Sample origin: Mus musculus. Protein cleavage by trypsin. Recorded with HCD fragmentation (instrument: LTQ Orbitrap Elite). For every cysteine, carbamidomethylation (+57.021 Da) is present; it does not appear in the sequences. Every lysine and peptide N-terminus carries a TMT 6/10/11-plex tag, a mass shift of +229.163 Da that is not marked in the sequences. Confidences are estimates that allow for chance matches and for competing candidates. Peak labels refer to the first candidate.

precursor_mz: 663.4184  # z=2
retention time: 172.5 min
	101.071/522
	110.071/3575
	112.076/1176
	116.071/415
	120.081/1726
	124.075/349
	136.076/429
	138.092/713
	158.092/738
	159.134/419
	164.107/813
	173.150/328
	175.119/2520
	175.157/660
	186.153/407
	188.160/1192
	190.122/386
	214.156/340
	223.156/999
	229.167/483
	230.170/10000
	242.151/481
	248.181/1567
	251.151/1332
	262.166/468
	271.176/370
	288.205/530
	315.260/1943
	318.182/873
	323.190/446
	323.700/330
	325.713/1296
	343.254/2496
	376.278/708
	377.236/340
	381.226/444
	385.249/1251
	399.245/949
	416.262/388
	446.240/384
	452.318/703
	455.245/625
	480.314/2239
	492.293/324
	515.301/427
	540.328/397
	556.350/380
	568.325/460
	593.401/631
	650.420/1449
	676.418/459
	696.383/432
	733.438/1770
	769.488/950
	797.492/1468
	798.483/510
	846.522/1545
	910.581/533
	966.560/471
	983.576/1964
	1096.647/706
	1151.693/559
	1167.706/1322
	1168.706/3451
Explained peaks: y1 +R 175.119, y2 +I 288.205, y3 +Q 416.262, y5 +FI 676.418, y6 +G 733.438, y7 +L 846.522, y8 +H 983.576, y8++ 492.293, b1 +L 343.254, b2 +H 480.314, b3 +L 593.401, b4 +G 650.420, b4++ 325.713, b5 +F 797.492, b5++ 399.245, b6 +I 910.581, y1-NH3 158.092, y2-NH3 271.176, y8-NH3 966.560, a1 315.260, a2 452.318, a5 769.488, internal-IQ-CO 214.156, internal-HL-CO 223.156, internal-IQ 242.151, internal-HL 251.151, internal-LGF 318.182, internal-GFIQ 446.240, imm. Q 101.071, imm. H 110.071, imm. F 120.081, tag ion 230.170
Proposed peptide: LHLGFIQIR
P(correct): 99%
Close rivals: n/a
Modified residues: only the fixed ones; Formula: C60[13C]4H105N16[15N]O13; Monoisotopic mass: 1324.8182 Da; Intensity explained: 67%; Source protein: Putative RNA-binding protein Luc7-like 1 (Luc7l, Q9CYI4); Protein positions: 214-222; Organism: Mus musculus; Measured neutral mass: 1324.822 Da